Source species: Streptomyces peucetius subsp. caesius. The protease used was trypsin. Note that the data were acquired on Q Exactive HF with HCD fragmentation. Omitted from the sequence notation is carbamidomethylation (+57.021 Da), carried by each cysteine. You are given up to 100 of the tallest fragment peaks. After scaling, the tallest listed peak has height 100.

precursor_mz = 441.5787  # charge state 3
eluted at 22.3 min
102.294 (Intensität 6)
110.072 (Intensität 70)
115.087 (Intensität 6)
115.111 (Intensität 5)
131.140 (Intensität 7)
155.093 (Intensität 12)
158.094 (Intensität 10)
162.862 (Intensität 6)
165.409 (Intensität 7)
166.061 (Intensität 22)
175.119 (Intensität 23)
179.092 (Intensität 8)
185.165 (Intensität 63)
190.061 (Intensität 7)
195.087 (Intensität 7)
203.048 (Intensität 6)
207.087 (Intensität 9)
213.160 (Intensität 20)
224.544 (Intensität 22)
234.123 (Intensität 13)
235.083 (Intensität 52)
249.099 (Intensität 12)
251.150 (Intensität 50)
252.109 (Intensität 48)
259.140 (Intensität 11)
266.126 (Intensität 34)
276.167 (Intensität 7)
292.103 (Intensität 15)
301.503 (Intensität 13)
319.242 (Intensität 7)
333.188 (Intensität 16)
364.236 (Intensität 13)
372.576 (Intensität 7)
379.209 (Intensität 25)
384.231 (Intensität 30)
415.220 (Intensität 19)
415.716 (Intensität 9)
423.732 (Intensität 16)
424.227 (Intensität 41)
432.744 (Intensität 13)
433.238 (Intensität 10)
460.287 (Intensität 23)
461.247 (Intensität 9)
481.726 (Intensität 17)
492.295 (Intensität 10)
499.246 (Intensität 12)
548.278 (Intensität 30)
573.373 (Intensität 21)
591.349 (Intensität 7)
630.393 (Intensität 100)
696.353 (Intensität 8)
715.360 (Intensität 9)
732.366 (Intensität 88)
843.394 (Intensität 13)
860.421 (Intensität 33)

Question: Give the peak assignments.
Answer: 110.072 is imm(H) | 158.094 is y1-NH3 | 175.119 is y1 | 185.165 is a2 | 213.160 is b2 | 333.188 is y3 | 364.236 is LIH internal | 379.209 is IHQ internal | 461.247 is y4 | 492.295 is LIHQ internal | 499.246 is y9(2+) | 548.278 is y5 | 732.366 is y7 | 843.394 is y8-NH3 | 860.421 is y8

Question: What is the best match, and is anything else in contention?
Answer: VLIHQPSSQTGR
How sure: 0.98

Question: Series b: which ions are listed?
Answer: b2.

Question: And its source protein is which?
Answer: ATP-dependent Clp protease proteolytic subunit (clpP, A0ABY6I8N9), residues 142 to 153.